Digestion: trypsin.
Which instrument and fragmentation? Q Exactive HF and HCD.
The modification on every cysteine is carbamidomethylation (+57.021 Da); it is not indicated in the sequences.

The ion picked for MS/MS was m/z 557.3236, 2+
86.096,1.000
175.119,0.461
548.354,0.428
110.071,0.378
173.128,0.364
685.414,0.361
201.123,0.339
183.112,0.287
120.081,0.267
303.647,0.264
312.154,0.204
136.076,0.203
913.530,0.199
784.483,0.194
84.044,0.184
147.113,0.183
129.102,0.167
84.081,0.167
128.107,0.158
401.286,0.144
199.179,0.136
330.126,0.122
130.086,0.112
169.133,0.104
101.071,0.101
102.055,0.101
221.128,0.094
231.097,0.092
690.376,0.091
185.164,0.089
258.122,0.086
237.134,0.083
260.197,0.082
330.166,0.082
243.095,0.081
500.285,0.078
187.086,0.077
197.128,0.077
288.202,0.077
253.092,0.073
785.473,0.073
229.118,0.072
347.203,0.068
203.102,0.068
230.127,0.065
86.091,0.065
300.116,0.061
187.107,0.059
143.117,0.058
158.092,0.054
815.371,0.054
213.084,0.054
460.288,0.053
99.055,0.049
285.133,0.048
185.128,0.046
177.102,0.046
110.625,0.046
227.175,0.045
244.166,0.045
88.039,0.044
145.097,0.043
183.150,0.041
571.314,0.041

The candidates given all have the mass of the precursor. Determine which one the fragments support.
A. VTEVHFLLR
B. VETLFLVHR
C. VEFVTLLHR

A, peptide VTEVHFLLR.

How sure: secure, 99%
Ions assigned: 84.044 imm(E-H2O); 86.096 imm(L/I); 102.055 imm(E); 110.071 imm(H); 120.081 imm(F); 158.092 y1-NH3+; 173.128 a2+; 175.119 y1+; 183.112 b2-H2O+; 199.179 int LL-CO; 201.123 b2+; 203.102 int TE-CO; 227.175 int LL; 229.118 int EV; 231.097 int TE; 237.134 int VH; 285.133 int HF; 288.202 y2+; 312.154 b3-H2O+; 330.166 b3+; 401.286 y3+; 548.354 y4+; 685.414 y5+; 784.483 y6+; 913.530 y7+